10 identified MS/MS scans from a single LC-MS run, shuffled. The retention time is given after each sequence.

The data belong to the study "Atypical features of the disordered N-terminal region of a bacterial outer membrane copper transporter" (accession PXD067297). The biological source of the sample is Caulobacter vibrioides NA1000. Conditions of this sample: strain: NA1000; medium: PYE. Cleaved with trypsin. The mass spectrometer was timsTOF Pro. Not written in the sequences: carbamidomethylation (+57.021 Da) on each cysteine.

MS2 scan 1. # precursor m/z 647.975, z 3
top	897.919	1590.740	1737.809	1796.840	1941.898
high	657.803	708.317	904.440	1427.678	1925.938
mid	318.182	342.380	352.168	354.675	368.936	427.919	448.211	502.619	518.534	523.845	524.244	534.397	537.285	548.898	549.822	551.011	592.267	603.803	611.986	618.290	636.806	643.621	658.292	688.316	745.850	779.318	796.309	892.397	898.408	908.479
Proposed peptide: FGFYLGSHEPVPYEGDK, probability 99%
Labelled peaks: 352.17 [b3] | 657.80 [y12(2+)] | 708.32 [y6] | 897.92 [y16(2+)] | 898.41 [b16(2+)] | 904.44 [y8] | 1427.68 [y13] | 1590.74 [y14] | 1737.81 [y15] | 1941.90 [parent]
RT (min): 39.6

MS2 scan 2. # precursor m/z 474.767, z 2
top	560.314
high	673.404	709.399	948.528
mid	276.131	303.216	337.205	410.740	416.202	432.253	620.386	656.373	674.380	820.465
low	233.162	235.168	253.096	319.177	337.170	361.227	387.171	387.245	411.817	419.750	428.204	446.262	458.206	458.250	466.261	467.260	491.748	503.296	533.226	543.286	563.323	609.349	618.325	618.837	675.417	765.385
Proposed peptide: GAFLGAEKR, probability 99%
Labelled peaks: 276.13 [b3] | 303.22 [y2] | 337.21 [y6(2+)] | 410.74 [y7(2+)] | 432.25 [y3] | 446.26 [y8(2+)] | 466.26 [parent-17(2+)] | 503.30 [y4] | 543.29 [y5-17] | 560.31 [y5] | 656.37 [y6-17] | 673.40 [y6] | 820.47 [y7] | 948.53 [parent]
RT (min): 15.6

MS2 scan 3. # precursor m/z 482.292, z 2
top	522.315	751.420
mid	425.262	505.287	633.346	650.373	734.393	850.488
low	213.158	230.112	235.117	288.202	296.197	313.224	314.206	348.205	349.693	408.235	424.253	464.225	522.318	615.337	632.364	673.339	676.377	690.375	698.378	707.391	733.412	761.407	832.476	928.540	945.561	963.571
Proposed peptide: LVTQPHIR, probability 99%
Labelled peaks: 213.16 [b2] | 230.11 [internal TQ] | 235.12 [internal PH] | 288.20 [y2] | 296.20 [b3-18] | 314.21 [b3] | 348.21 [internal PHI] | 408.24 [y3-17] | 424.25 [b4-18] | 425.26 [y3] | 464.23 [internal TQPH] | 505.29 [y4-17] | 522.32 [y4] | 633.35 [y5-17] | 650.37 [y5] | 676.38 [b6] | 733.41 [y6-18] | 734.39 [y6-17] | 751.42 [y6] | 832.48 [y7-18] | 850.49 [y7] | 963.57 [parent]
RT (min): 16.5

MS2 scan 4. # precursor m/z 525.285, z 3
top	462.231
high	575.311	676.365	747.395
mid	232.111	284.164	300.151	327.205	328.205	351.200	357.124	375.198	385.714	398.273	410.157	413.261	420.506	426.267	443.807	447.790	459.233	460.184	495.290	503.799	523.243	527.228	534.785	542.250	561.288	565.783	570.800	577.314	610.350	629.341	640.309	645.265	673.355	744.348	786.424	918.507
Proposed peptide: VLNVCALGATLSEAR, probability 99%
Labelled peaks: 327.21 [b3] | 375.20 [y3] | 398.27 [a4] | 426.27 [b4] | 462.23 [y4] | 565.78 [y11-18(2+)] | 575.31 [y5] | 640.31 [b6-17] | 676.37 [y6] | 747.40 [y7] | 786.42 [y8-18]
RT (min): 44.9

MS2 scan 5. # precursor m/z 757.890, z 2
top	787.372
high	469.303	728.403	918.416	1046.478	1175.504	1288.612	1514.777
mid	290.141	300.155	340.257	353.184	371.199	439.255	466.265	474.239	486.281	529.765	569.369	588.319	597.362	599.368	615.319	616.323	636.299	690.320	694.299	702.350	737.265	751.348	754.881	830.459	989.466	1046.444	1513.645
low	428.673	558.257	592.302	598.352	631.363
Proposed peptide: LILEGAMPWDVDR, probability 99%
Labelled peaks: 290.14 [y2] | 300.16 [internal LEG] | 340.26 [b3] | 371.20 [y3-18] | 469.30 [b4] | 569.37 [a6] | 597.36 [b6] | 636.30 [y11-17(2+)] | 690.32 [y5] | 728.40 [b7] | 787.37 [y6] | 918.42 [y7] | 989.47 [y8] | 1046.48 [y9] | 1175.50 [y10] | 1288.61 [y11] | 1514.78 [parent]
RT (min): 49.2

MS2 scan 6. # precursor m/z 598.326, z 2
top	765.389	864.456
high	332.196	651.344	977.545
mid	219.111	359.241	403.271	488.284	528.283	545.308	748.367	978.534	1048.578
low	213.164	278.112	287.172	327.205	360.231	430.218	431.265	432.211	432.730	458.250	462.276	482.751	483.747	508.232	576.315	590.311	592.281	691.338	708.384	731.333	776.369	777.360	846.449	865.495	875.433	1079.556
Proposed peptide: FALVNYEIAR, probability 99%
Labelled peaks: 219.11 [b2] | 278.11 [internal NY] | 327.21 [internal LVN] | 332.20 [b3] | 359.24 [y3] | 403.27 [a4] | 431.27 [b4] | 432.73 [y7(2+)] | 488.28 [y4] | 528.28 [b5-17] | 545.31 [b5] | 651.34 [y5] | 691.34 [b6-17] | 748.37 [y6-17] | 765.39 [y6] | 846.45 [y7-18] | 864.46 [y7] | 977.55 [y8] | 1048.58 [y9]
RT (min): 40.0

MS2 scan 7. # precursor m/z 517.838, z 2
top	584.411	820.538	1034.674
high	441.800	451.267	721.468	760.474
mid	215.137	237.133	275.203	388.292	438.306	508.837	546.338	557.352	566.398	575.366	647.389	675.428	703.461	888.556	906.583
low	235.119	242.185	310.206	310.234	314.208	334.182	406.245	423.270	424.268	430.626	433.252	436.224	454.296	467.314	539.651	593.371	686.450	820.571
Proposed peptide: TIVHPVLKK, probability 99%
Labelled peaks: 215.14 [b2] | 235.12 [internal HP] | 237.13 [internal VH] | 242.19 [internal LK] | 275.20 [y2] | 314.21 [b3] | 388.29 [y3] | 423.27 [a4] | 433.25 [b4-18] | 438.31 [internal PVLK] | 451.27 [b4] | 467.31 [y8(2+)] | 508.84 [parent-18(2+)] | 584.41 [y5] | 647.39 [b6] | 721.47 [y6] | 760.47 [b7] | 820.54 [y7] | 888.56 [b8] | 1034.67 [parent]
RT (min): 15.2

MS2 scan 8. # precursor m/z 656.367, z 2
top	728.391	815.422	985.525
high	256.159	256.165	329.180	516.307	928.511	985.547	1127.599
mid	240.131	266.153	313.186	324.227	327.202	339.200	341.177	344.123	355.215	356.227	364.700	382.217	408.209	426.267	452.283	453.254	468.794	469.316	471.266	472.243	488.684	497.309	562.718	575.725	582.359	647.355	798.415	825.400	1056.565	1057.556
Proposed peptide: AIAAGLSPDLLDR, probability 99%
Labelled peaks: 256.17 [b3] | 313.19 [internal IAAG] | 327.20 [b4] | 329.18 [internal AGLS] | 364.70 [y6(2+)] | 408.21 [y7(2+)] | 497.31 [b6] | 516.31 [y4] | 647.36 [parent-18(2+)] | 728.39 [y6] | 815.42 [y7] | 928.51 [y8] | 985.53 [y9] | 1056.57 [y10] | 1127.60 [y11]
RT (min): 41.1

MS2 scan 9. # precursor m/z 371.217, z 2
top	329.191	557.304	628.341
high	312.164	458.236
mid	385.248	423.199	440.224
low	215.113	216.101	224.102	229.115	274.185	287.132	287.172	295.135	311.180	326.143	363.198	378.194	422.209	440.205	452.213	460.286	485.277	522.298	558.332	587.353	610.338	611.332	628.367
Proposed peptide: LAVEPGR, probability 99%
Labelled peaks: 215.11 [y2-17] | 312.16 [y3-17] | 329.19 [y3] | 440.22 [y4-18] | 458.24 [y4] | 557.30 [y5] | 610.34 [y6-18] | 628.34 [y6]
RT (min): 15.7

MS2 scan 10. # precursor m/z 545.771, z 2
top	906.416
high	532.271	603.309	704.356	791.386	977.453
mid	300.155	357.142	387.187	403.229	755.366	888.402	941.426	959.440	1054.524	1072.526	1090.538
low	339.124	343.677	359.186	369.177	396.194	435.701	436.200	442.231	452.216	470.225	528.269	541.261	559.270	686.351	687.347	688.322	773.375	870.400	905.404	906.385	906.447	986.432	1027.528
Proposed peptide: LADSTAEVER, probability 99%
Labelled peaks: 300.16 [b3] | 343.68 [y6-18(2+)] | 369.18 [b4-18] | 387.19 [b4] | 396.19 [y7(2+)] | 403.23 [y3] | 470.23 [b5-18] | 532.27 [y4] | 541.26 [b6-18] | 559.27 [b6] | 603.31 [y5] | 686.35 [y6-18] | 704.36 [y6] | 773.38 [y7-18] | 791.39 [y7] | 888.40 [y8-18] | 906.42 [y8] | 959.44 [y9-18] | 977.45 [y9] | 1090.54 [parent]
RT (min): 14.8